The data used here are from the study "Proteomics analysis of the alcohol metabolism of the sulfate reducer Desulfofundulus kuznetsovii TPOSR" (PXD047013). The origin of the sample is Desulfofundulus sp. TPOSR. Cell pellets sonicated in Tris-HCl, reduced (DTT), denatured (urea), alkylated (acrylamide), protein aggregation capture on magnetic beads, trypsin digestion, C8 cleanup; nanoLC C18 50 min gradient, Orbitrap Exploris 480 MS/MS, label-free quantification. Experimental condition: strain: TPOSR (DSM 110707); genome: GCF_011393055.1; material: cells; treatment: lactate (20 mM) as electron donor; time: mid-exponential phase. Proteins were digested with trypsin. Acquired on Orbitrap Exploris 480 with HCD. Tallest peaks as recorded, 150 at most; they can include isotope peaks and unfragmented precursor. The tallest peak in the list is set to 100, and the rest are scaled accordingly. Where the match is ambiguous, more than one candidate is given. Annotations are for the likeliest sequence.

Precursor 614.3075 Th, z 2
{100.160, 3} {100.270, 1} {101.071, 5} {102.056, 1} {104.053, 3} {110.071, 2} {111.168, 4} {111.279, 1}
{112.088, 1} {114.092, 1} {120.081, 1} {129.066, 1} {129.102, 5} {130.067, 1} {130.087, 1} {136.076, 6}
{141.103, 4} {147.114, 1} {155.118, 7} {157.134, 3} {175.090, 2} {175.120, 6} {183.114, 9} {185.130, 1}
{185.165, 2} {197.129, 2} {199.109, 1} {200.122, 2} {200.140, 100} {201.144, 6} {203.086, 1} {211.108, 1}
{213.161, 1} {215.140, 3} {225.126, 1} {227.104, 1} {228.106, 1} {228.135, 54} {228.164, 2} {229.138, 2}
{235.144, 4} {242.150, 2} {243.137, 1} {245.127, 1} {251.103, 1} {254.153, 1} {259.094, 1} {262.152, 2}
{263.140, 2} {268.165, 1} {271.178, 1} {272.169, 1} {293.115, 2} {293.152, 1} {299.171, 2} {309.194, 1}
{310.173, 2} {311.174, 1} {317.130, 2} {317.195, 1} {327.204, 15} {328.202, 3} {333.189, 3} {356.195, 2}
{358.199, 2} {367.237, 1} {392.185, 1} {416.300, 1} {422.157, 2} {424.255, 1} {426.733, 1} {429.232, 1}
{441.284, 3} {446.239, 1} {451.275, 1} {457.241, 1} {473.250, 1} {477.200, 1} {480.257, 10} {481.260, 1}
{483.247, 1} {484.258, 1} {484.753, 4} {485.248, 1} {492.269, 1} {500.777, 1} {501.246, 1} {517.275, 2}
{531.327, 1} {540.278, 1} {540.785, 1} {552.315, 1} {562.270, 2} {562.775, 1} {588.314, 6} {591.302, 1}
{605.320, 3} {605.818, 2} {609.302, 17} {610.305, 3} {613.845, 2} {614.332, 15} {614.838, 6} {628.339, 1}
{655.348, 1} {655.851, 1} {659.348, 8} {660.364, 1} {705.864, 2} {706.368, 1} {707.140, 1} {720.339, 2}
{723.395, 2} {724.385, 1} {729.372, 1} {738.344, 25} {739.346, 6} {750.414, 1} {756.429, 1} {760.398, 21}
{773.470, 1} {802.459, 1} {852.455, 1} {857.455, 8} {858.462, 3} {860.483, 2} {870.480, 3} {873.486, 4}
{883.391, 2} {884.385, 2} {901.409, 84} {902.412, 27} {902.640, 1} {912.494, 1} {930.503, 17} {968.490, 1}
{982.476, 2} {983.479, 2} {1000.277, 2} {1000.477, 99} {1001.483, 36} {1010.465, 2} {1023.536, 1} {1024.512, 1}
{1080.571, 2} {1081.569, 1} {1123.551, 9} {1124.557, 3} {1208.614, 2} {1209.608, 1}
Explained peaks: 175.120 [y1]; 262.152 [y2]; 333.189 [y3]; 480.257 [y4]; 609.302 [y5]; 738.344 [y6]; 901.409 [y7]; 1000.477 [y8]; 228.135 [b2]; 327.204 [b3]; 245.127 [y2-NH3]; 720.339 [y6-H2O]; 883.391 [y7-H2O]; 884.385 [y7-NH3]; 982.476 [y8-H2O]; 211.108 [b2-NH3]; 309.194 [b3-H2O]; 200.140 [a2]; 185.165 [internal IV-CO]; 213.161 [internal IV]; 235.144 [internal VY-CO]; 259.094 [internal EE]; 263.140 [internal VY]; 293.115 [internal YE]; 392.185 [internal VYE]; 422.157 [internal YEE]; 477.200 [internal EEFA]; 102.056 [immonium E]; 112.088 [immonium R-NH3]; 120.081 [immonium F]; 136.076 [immonium Y]; 201.144 [a2 13C]; 229.138 [b2 13C]; 481.260 [y4 13C]; 610.305 [y5 13C]; 739.346 [y6 13C]; 902.412 [y7 13C]; 983.479 [y8-H2O 13C]; 1001.483 [y8 13C]
Potential peptides:
1. NIVYEEFASR, probability 0.99
Elemental formula: C55H82N14O18
Monoisotopic mass: 1226.5932 Da
Precursor error: +5.9 ppm
Bonds covered: 8 of 9
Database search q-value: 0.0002